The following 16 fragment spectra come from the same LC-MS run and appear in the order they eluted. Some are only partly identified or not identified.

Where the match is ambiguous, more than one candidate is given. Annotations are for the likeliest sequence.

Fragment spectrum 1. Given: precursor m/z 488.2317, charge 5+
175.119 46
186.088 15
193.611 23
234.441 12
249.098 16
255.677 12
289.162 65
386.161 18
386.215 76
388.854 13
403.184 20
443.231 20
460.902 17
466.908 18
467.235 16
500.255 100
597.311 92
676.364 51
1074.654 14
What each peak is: none made
Candidates: no peptide assigned

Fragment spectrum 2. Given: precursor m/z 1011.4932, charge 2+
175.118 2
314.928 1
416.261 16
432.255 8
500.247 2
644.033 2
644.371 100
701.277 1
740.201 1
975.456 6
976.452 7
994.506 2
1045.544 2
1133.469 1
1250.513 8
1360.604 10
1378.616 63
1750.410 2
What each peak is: none made
Candidates: no peptide assigned

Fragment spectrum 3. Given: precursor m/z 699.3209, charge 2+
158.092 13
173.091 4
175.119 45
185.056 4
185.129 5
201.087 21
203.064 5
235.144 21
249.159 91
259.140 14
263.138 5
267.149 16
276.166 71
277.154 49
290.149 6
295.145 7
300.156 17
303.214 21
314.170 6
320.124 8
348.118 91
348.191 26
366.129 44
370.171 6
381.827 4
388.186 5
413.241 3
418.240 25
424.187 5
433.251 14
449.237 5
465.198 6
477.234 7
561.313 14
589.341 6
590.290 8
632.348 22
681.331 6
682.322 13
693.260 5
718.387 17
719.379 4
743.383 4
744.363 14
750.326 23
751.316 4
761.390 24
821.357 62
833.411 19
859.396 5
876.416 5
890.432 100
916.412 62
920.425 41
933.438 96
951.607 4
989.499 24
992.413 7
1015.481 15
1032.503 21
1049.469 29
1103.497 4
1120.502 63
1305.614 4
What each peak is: none made
Candidates: unidentified

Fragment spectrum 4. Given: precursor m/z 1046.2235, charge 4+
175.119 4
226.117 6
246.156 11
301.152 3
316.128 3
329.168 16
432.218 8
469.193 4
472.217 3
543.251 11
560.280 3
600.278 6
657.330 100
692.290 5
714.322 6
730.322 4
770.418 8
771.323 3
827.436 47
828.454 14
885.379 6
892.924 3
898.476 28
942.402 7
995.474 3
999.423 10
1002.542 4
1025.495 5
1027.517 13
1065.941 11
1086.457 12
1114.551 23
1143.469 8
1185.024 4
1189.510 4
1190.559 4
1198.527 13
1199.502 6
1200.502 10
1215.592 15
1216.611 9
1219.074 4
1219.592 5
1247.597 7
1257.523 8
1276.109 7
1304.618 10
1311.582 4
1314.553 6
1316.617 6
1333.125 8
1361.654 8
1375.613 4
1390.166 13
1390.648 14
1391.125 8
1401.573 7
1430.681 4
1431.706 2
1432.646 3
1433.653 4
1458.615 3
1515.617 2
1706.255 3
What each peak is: none made
Candidates: unknown

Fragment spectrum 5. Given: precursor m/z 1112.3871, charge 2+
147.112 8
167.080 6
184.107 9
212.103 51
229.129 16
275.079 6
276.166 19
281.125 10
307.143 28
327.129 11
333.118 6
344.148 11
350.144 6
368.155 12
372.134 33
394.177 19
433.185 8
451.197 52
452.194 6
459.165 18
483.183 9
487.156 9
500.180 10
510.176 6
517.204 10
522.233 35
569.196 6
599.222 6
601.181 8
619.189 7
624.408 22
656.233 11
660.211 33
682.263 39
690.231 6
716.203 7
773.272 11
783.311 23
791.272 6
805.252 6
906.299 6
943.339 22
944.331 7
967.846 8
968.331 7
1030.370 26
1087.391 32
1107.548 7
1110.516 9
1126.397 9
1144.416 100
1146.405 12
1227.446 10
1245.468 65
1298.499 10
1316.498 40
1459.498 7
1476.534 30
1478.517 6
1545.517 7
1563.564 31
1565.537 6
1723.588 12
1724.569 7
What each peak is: none made
Candidates: no peptide assigned

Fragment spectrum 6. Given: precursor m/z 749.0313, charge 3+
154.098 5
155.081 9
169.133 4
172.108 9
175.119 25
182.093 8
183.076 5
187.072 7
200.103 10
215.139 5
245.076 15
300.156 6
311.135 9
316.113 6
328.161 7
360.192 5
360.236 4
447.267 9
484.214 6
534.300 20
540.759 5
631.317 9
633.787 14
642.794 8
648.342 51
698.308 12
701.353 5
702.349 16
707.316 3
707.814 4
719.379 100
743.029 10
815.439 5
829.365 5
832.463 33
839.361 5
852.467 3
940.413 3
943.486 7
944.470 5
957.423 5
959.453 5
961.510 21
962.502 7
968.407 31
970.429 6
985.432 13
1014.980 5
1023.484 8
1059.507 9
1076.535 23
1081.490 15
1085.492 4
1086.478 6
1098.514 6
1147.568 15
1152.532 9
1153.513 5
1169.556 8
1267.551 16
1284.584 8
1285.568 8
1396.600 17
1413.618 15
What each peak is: none made
Candidates: unidentified

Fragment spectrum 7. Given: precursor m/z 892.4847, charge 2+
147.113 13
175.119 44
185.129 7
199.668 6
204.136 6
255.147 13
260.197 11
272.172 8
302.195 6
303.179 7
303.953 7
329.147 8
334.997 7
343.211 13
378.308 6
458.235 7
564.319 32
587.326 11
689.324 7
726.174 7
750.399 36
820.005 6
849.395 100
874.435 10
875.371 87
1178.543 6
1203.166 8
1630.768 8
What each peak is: none made
Candidates: no reliable match

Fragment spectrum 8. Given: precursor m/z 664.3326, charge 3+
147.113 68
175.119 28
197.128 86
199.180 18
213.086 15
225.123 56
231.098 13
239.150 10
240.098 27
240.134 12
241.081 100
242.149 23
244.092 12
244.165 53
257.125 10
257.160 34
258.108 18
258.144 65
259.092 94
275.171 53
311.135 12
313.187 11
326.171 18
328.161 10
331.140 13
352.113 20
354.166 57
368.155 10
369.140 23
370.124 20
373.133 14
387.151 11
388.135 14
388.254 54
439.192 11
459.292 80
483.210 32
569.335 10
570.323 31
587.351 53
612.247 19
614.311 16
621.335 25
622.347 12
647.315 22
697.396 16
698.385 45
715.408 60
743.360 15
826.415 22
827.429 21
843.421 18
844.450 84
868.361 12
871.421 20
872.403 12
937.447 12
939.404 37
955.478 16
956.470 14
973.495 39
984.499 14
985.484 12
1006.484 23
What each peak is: none made
Candidates: none found

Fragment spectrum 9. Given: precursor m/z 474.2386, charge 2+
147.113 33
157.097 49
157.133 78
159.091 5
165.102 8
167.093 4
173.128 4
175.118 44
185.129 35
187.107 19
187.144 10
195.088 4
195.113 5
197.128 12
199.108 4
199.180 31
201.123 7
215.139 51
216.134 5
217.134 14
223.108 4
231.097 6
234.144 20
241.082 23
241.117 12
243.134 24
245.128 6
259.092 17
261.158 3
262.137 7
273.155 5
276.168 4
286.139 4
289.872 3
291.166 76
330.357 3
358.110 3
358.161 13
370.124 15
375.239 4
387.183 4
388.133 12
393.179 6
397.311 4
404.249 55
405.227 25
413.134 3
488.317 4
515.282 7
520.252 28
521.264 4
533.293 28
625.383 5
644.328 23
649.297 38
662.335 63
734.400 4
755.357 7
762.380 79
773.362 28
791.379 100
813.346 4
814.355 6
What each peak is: none made
Candidates: unassigned

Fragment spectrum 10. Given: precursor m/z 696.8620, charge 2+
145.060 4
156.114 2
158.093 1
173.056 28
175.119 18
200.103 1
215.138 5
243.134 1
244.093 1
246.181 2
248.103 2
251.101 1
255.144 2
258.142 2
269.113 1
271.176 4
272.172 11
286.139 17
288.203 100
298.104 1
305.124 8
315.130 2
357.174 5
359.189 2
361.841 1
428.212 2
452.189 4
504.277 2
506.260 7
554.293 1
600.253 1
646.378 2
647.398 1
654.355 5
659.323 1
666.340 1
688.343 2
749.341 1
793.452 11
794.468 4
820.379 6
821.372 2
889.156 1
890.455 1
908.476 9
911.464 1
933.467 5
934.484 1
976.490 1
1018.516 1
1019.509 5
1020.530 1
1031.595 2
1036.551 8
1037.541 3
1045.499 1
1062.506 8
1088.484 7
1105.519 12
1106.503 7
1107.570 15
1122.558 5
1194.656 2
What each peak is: none made
Candidates: unassigned

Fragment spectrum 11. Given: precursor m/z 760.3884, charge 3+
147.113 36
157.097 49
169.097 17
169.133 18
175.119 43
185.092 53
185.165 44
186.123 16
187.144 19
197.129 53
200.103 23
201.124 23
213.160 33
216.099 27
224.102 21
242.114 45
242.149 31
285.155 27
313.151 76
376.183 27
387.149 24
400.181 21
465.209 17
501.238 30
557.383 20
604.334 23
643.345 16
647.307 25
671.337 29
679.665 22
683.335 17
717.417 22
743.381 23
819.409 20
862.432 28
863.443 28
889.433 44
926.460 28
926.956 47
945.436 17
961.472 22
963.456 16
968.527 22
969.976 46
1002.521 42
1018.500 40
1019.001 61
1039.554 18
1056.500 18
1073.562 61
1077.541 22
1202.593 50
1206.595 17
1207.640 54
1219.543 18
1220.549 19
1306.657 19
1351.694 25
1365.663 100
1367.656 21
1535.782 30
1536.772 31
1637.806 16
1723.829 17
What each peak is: none made
Candidates: no peptide assigned

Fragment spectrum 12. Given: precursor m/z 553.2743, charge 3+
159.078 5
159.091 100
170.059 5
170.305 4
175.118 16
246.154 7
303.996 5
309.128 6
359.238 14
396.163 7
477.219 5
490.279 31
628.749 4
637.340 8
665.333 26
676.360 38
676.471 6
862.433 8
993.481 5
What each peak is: none made
Candidates: unassigned

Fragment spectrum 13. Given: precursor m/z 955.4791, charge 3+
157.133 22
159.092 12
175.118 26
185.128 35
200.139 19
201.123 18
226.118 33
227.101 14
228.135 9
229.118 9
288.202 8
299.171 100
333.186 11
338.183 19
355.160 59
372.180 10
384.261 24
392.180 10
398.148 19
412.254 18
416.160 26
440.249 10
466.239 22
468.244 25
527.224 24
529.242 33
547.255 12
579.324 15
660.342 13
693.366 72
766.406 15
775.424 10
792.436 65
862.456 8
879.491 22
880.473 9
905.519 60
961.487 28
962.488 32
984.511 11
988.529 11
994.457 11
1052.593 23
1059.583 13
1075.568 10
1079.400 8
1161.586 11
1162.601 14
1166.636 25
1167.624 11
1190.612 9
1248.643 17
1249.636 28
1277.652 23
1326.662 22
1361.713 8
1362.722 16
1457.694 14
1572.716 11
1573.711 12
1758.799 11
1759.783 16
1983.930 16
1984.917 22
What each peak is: none made
Candidates: unassigned

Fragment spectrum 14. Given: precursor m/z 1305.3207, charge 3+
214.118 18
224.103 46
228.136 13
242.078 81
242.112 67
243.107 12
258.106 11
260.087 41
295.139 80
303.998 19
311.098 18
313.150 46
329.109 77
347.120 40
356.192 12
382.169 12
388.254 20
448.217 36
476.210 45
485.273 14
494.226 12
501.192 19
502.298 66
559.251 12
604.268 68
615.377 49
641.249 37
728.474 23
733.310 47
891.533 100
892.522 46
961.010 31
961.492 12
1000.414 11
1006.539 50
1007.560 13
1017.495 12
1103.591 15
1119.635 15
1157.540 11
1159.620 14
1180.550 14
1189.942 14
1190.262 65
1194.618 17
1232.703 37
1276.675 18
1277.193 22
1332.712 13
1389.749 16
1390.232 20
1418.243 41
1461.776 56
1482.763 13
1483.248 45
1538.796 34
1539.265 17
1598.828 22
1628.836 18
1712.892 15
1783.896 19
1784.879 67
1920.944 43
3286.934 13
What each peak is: none made
Candidates: no reliable match

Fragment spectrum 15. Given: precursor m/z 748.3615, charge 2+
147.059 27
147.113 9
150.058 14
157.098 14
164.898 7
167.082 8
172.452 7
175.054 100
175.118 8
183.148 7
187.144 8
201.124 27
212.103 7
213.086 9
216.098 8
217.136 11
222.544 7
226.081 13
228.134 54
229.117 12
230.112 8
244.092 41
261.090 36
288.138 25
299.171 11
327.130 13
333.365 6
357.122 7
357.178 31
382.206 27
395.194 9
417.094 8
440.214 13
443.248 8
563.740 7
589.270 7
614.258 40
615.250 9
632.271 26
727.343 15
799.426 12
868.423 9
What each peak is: none made
Candidates: no peptide assigned

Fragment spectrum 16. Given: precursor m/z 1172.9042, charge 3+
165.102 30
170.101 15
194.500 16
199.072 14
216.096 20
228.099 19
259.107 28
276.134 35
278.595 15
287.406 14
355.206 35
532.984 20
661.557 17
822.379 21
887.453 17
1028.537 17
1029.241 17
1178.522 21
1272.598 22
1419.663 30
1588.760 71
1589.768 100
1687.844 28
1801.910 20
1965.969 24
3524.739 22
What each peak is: none made
Candidates: unassigned

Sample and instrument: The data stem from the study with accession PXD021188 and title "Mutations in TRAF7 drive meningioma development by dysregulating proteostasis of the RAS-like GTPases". The biological source of the sample is Homo sapiens. Sample details: material: primary meningeal cells; extract: tryptic digest, total proteome. Protease for the digest: trypsin. Mass spectrometer: Q Exactive HF.